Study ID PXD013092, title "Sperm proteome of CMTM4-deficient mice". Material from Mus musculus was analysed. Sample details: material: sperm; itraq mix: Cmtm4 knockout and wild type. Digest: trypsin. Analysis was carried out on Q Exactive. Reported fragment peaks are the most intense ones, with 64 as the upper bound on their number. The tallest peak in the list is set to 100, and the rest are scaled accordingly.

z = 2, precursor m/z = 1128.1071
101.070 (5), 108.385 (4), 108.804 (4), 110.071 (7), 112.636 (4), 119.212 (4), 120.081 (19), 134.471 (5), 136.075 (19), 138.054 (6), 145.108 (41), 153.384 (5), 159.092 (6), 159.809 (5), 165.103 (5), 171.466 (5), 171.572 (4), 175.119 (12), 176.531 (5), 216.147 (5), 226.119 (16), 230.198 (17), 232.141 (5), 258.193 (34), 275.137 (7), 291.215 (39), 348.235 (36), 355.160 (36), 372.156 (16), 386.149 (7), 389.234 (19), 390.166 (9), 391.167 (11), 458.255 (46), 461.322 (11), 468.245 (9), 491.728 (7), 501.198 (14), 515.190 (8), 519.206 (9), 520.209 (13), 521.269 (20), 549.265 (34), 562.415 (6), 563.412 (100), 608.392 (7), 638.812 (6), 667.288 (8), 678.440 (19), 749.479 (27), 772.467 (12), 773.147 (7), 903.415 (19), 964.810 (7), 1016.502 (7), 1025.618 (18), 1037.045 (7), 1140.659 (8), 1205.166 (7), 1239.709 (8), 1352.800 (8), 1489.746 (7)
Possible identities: {"(+144.10)-LMC(+57.02)PQEIVDYIADK(+144.10)K(+144.10)": "confident"}
Mods: an iTRAQ 4-plex tag on the N-terminus, carbamidomethylation on C3, an iTRAQ 4-plex tag on K14 and an iTRAQ 4-plex tag on K15
Formula: C92[13C]9H167N22[15N]3O28S2
Monoisotopic mass: 2254.2067 Da
Precursor mass error: -3.1 ppm
Bond coverage: 11 of 14
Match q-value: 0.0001
From protein: Acyl carrier protein, mitochondrial (Ndufab1, Q9CR21)
Protein positions: 138-152
Protein's organism: Mus musculus
Order not fixed by the main ion series: P4-E6, Y10-I11
Peak assignments:
101.070: immonium Q
136.075: immonium Y
145.108: cleaved tag
226.119: int PQ
230.198: a1
258.193: b1
291.215: y1
355.160: int PQE
386.149: int C(+57.02)PQ
389.234: b2
468.245: int PQEI
515.190: int C(+57.02)PQE
521.269: a3
549.265: b3
563.412: y2
678.440: y3
749.479: y4
903.415: b6
1016.502: b7
1025.618: y6
1140.659: y7
1239.709: y8
1352.800: y9